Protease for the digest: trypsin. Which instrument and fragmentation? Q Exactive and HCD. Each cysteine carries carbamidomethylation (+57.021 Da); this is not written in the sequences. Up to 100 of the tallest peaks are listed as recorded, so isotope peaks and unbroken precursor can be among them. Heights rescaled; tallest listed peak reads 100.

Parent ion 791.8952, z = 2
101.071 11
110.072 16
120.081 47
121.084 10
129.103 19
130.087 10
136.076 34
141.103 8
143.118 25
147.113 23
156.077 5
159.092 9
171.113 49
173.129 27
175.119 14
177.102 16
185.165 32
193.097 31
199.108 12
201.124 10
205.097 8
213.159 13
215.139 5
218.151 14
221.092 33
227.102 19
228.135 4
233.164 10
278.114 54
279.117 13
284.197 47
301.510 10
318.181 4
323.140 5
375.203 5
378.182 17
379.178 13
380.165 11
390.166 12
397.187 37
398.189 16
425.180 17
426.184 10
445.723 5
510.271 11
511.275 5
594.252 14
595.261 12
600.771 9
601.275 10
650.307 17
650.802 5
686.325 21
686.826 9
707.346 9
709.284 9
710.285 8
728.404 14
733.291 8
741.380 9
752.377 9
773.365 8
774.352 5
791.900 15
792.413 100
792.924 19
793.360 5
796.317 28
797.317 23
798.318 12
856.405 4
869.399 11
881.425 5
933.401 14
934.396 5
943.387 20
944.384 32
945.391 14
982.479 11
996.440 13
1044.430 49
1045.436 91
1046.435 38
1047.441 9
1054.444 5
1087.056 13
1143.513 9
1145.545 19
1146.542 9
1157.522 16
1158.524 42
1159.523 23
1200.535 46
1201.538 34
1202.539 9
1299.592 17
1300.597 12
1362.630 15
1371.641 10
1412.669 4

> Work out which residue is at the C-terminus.
The residue is lysine (K).

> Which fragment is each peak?
| m/z | ion |
|---|---|
| 147.113 | y1 |
| 218.151 | y2 |
| 752.377 | y6 |
| 881.425 | y7 |
| 996.440 | y8 |
| 1143.513 | y9 |
| 1200.535 | y10 |
| 600.771 | y10++ |
| 1299.592 | y11 |
| 650.307 | y11++ |
| 1412.669 | y12 |
| 171.113 | b2 |
| 284.197 | b3 |
| 129.103 | y1-H2O |
| 130.087 | y1-NH3 |
| 201.124 | y2-NH3 |
| 143.118 | a2 |
| 791.900 | parent++ |
| 110.072 | immonium H |
| 120.081 | immonium F |
| 136.076 | immonium Y |
| 121.084 | immonium F isotope |
| 601.275 | y10++ isotope |
| 1201.538 | y10 isotope |
| 1202.539 | y10 2nd isotope |
| 1300.597 | y11 isotope |

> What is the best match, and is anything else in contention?
AVLVGFDEHFSYAK
Confidence in the match: very strong
Also possible: -
Looks chimeric with: GYGFITFSDSECAK, charge 2, m/z 791.35; its peaks: b2 221.092, b3 278.114, y3 378.182, b4 425.180, y6 709.284, y7 796.317, y8 943.387, y9 1044.430, y10 1157.522